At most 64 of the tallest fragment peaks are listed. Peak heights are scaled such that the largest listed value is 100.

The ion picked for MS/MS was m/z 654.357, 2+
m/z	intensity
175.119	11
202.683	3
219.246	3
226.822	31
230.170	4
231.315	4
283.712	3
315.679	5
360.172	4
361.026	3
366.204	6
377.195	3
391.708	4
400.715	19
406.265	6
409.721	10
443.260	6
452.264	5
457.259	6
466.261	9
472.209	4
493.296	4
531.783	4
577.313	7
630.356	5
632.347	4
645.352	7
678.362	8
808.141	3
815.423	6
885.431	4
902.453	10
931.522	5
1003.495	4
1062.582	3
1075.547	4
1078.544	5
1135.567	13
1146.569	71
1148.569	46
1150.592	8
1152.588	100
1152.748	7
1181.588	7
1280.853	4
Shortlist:
  (+304.21)-TSHTSIMAR [confident, 99%]
Mods: a TMTpro tag on the N-terminus | Molecular formula: C48[13C]7H95N15[15N]2O17S | Calculated mass: 1306.6988 Da | Neutral mass: 1306.699 Da | Residues whose order the peaks leave open: none
Fragment ions:
175.119	11	y1
202.683	3	?
219.246	3	?
226.822	31	?
230.170	4	?
231.315	4	?
283.712	3	?
315.679	5	?
360.172	4	y3-NH3
361.026	3	?
366.204	6	b4++
377.195	3	y3
391.708	4	?
400.715	19	b5-H2O++
406.265	6	b1
409.721	10	b5++
443.260	6	?
452.264	5	?
457.259	6	b6-H2O++
466.261	9	b6++
472.209	4	?
493.296	4	b2
531.783	4	b7++
577.313	7	y5
630.356	5	b3
632.347	4	?
645.352	7	precursor-H2O++
678.362	8	y6
808.141	3	?
815.423	6	y7
885.431	4	y8-NH3
902.453	10	y8
931.522	5	b6
1003.495	4	?
1062.582	3	?
1075.547	4	?
1078.544	5	?
1135.567	13	?
1146.569	71	?
1148.569	46	?
1150.592	8	?
1152.588	100	?
1152.748	7	?
1181.588	7	?
1280.853	4	?

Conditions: Peptides were generated by digestion with trypsin. The measurements were made on Orbitrap Fusion Lumos.